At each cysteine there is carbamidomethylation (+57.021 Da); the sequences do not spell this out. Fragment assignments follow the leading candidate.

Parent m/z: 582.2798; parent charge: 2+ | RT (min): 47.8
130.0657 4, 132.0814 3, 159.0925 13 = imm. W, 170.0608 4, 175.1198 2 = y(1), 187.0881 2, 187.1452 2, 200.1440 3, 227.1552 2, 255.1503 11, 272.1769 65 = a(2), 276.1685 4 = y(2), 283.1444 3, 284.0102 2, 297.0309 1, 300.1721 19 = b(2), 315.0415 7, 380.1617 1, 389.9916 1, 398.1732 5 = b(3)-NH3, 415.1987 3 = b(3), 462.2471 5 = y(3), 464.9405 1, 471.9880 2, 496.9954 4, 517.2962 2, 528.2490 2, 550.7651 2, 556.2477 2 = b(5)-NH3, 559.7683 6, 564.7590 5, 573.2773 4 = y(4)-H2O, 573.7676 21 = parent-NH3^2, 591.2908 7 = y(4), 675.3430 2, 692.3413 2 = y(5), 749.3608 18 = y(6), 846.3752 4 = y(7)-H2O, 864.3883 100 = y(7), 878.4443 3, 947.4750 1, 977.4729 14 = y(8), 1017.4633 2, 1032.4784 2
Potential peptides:
1) WIN[+0.9840]GTEWTR (confidence 99%)
PTMs: deamidation on N3
Calculated monoisotopic mass: 1162.5407 Da
Precursor mass error: +3.7 ppm
Cleavages seen: 8 of 8
Protein: C-type lectin domain family 2 member D (CLEC2D, Q9UHP7)
Position in protein: 145-153
Species: Homo sapiens
Precursor neutral mass: 1162.545 Da

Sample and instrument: Sample from Homo sapiens. Peptides were generated by digestion with trypsin. Fragmentation technique: HCD.